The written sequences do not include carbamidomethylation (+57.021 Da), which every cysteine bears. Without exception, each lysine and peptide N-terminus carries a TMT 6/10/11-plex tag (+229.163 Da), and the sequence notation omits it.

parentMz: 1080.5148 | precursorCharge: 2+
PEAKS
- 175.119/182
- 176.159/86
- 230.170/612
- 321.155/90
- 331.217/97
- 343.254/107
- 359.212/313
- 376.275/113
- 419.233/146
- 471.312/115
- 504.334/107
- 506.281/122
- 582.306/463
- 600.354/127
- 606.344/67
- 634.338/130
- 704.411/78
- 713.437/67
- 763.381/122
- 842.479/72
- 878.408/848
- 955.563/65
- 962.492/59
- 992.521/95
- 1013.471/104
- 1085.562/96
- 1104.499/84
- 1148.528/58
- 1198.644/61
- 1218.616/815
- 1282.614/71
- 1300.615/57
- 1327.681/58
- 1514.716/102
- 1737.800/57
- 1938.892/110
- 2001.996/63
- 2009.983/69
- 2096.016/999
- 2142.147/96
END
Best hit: EFQEDPEM[Oxidation]LVDLMYR, 99%
Chemical formula: C92[13C]4H147N20[15N]O31S2 | Calculated mass: 2159.0118 Da | Precursor mass error: +1.5 ppm | Matched intensity: 59% | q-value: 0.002 | Taxon: Nematostella vectensis | Neutral mass: 2159.015 Da | Residues the ladder does not order: P6-E7, M8-D11, L12-Y14
Matched peaks: y1 at 175.119; y4 at 582.306; y10 at 1282.614; b1 at 359.212; b2 at 506.281; b3 at 634.338; b4 at 763.381; b5 at 878.408; b7 at 1104.499; y2-NH3 at 321.155; y8-CH4SO at 992.521; y10-CH4SO at 1218.616; b9-CH4SO at 1300.615; b11-CH4SO at 1514.716; a1 at 331.217; a3 at 606.344; whole tag at 230.170

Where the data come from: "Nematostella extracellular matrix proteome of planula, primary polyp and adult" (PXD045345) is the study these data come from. Sampled organism(s): Nematostella vectensis. Sample conditions: material: decellularized mesoglea (extracellular matrix). Protease for the digest: trypsin. The data come from Q Exactive.